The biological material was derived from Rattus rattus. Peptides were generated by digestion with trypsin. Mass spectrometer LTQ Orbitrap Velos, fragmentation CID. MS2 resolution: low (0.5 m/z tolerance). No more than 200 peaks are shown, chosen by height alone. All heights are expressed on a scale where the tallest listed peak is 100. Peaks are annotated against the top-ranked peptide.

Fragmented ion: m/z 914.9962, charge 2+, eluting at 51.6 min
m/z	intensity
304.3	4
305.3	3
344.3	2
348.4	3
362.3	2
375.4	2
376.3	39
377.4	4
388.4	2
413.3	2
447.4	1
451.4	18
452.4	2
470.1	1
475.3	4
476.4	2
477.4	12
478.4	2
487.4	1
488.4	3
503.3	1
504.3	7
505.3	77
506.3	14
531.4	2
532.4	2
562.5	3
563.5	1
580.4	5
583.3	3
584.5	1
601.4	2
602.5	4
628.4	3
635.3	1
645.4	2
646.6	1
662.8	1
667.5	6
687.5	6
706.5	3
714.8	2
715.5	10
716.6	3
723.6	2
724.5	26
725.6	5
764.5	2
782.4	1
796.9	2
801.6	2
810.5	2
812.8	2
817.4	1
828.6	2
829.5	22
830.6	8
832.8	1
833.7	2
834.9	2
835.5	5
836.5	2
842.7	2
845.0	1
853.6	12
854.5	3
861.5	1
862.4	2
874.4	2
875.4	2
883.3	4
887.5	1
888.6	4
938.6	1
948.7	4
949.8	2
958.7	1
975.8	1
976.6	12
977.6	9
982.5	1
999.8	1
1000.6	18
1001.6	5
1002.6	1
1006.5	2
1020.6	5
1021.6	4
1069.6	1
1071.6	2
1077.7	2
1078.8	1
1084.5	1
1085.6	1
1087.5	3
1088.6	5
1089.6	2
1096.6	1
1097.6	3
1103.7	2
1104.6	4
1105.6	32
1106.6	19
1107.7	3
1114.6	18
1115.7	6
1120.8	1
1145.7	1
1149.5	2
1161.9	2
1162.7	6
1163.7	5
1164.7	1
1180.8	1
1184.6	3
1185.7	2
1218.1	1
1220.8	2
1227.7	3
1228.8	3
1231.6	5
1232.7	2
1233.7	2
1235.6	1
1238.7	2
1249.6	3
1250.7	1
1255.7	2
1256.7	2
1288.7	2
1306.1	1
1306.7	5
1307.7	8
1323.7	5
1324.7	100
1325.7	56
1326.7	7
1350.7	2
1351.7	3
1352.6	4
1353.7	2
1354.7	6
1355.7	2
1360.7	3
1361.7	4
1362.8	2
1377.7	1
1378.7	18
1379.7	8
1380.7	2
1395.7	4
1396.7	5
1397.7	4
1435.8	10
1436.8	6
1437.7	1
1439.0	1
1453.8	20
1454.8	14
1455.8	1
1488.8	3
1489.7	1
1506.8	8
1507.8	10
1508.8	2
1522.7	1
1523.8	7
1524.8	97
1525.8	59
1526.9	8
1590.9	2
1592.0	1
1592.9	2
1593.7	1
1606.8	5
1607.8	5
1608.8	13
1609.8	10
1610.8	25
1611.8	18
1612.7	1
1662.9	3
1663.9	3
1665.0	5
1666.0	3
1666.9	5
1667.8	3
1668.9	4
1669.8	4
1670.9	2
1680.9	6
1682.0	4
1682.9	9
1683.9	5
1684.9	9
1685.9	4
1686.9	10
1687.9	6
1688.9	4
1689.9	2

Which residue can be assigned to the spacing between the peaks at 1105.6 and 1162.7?
The gap equals 57.1 and corresponds to glycine (G), which has a residue mass of 57.0.

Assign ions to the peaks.
451.4 -> y1 +K(itraq8), 580.4 -> y2 +E, 667.5 -> y3 +S, 724.5 -> y4 +G, 853.6 -> y5 +E, 1000.6 -> y6 +F, 1114.6 -> y7 +N, 1227.7 -> y8 +L, 1324.7 -> y9 +P, 1453.8 -> y10 +E, 376.3 -> b1 +(itraq8)-A, 505.3 -> b2 +E, 602.5 -> b3 +P, 715.5 -> b4 +L, 829.5 -> b5 +N, 976.6 -> b6 +F, 1105.6 -> b7 +E, 1162.7 -> b8 +G, 1249.6 -> b9 +S, 1378.7 -> b10 +E, 562.5 -> y2-H2O, 706.5 -> y4-H2O, 835.5 -> y5-H2O, 1097.6 -> y7-NH3, 1306.7 -> y9-H2O, 1307.7 -> y9-NH3, 1435.8 -> y10-H2O, 1087.5 -> b7-H2O, 1088.6 -> b7-NH3, 1231.6 -> b9-H2O, 1360.7 -> b10-H2O, 1361.7 -> b10-NH3, 477.4 -> a2, 687.5 -> a4, 377.4 -> b1 iso1, 452.4 -> y1 iso1, 506.3 -> b2 iso1, 563.5 -> y2-H2O iso1, 716.6 -> b4 iso1, 725.6 -> y4 iso1, 830.6 -> b5 iso1, 854.5 -> y5 iso1, 977.6 -> b6 iso1, 1001.6 -> y6 iso1, 1089.6 -> b7-NH3 iso1, 1106.6 -> b7 iso1, 1115.7 -> y7 iso1, 1163.7 -> b8 iso1, 1250.7 -> b9 iso1, 1325.7 -> y9 iso1, 1362.8 -> b10-NH3 iso1, 1379.7 -> b10 iso1, 1454.8 -> y10 iso1

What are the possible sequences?
(itraq8)-AEPLNFEGSEK(itraq8), secure, 99%

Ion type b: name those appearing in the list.
b1, b2, b3, b4, b5, b6, b7, b8, b9 and b10.